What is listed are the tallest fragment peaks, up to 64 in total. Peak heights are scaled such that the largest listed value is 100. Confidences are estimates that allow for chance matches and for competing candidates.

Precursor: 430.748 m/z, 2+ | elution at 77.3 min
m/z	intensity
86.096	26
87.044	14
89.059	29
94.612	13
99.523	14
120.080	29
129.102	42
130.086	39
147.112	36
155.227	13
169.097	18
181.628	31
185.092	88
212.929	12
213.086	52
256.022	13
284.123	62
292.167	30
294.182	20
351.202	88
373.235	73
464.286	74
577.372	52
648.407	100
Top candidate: DPALLGFK, very high, 99%
Mods: none | Explained intensity: 83% | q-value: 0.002 | Cleavage: one end was not made by the enzyme
Interpreted peaks: {"147.112": "y1", "294.182": "y2", "351.202": "y3", "464.286": "y4", "577.372": "y5", "648.407": "y6", "373.235": "y7²⁺", "213.086": "b2", "284.123": "b3", "129.102": "y1-H2O", "130.086": "y1-NH3", "185.092": "a2", "169.097": "internal-PA", "86.096": "imm(L/I)", "120.080": "imm(F)"}

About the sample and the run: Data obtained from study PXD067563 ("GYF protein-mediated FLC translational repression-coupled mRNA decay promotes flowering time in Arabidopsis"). Origin (species): Arabidopsis thaliana. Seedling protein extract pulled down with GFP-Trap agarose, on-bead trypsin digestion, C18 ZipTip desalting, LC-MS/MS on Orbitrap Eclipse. Digestion of the proteins employed trypsin. Tandem mass spectra were obtained on Orbitrap Eclipse by means of HCD fragmentation.